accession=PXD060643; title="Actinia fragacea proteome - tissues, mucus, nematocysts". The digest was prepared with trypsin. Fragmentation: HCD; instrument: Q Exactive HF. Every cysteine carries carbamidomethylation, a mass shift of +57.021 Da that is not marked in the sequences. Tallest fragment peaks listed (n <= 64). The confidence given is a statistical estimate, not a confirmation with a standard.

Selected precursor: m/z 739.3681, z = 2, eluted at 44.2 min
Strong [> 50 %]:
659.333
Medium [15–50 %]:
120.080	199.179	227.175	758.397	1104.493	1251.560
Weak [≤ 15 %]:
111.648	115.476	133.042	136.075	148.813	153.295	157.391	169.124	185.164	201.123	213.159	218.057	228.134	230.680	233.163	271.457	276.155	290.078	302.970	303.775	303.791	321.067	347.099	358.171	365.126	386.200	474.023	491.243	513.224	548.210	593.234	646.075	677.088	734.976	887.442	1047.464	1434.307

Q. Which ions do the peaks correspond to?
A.
y6	659.333
a2	199.179
y10	1104.493
b2	227.175
F immonium	120.080
y7	758.397
y11	1251.560
y8	887.442
C(cam) immonium	133.042
y4	491.243
y9	1047.464
int. FGC	365.126
y3-H2O	386.200
int. PASQE	513.224
int. GCE	347.099
int. GC	218.057
y2	276.155
int. CE	290.078

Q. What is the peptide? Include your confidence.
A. LLFGCEVPASQEK (confidence 0.99)

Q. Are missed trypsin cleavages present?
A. No missed cleavages.